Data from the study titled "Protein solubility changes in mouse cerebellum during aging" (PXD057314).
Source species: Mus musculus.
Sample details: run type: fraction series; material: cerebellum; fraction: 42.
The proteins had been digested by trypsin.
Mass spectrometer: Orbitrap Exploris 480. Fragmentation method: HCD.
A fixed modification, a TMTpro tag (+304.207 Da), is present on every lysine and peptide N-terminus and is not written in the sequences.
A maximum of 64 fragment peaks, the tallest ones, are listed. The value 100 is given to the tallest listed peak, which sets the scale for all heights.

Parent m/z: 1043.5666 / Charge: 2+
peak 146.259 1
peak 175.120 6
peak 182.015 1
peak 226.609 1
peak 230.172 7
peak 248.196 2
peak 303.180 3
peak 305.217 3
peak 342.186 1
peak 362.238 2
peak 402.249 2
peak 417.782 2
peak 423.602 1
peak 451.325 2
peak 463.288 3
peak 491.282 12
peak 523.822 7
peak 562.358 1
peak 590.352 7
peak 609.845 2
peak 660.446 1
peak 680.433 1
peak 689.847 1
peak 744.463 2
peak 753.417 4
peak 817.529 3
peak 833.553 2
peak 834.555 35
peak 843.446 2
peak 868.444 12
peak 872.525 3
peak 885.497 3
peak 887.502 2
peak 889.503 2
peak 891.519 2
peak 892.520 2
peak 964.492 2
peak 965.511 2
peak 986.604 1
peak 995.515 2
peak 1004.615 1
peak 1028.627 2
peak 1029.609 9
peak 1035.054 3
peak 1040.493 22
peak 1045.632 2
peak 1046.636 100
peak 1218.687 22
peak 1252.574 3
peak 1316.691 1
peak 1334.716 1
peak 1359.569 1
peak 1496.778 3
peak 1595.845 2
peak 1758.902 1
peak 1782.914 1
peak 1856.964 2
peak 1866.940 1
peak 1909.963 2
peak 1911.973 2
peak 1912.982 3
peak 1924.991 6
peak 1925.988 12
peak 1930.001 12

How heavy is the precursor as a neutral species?
By the relation M = (m/z − 1.00728) × 2, M is 2085.119 Da.

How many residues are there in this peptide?
It contains 13 residues.

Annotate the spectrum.
175.120 -> y_1 | 303.180 -> y_2 | 305.217 -> tag ion | 362.238 -> b_1 | 402.249 -> y_3 | 463.288 -> a_2 | 491.282 -> b_2 | 523.822 -> y_6²⁺ | 562.358 -> a_3 | 590.352 -> b_3 | 609.845 -> y_8²⁺ | 660.446 -> internal KVQ | 744.463 -> internal PDKV | 753.417 -> b_4 | 817.529 -> y_4-NH3 | 834.555 -> y_4 | 868.444 -> b_5 | 872.525 -> internal PDKVQ | 1028.627 -> y_6-H2O | 1029.609 -> y_6-NH3 | 1035.054 -> precursor-NH3²⁺ | 1040.493 -> b_7 | 1046.636 -> y_6 | 1218.687 -> y_8 | 1252.574 -> b_9 | 1316.691 -> y_9-NH3 | 1496.778 -> y_10 | 1595.845 -> y_11

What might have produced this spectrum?
GEVYDGDPDKVQR (0.99)

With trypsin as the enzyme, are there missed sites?
The sequence shows 1: after K10.

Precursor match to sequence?
With a calculated m/z of 1043.5567, the error comes to +9.5 ppm.

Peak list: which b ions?
b1, b2, b3, b4, b5, b7 and b9.

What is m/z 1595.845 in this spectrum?
m/z 1595.845 = y_11; the last 11 residues (VYDGDPDKVQR), charge 1+.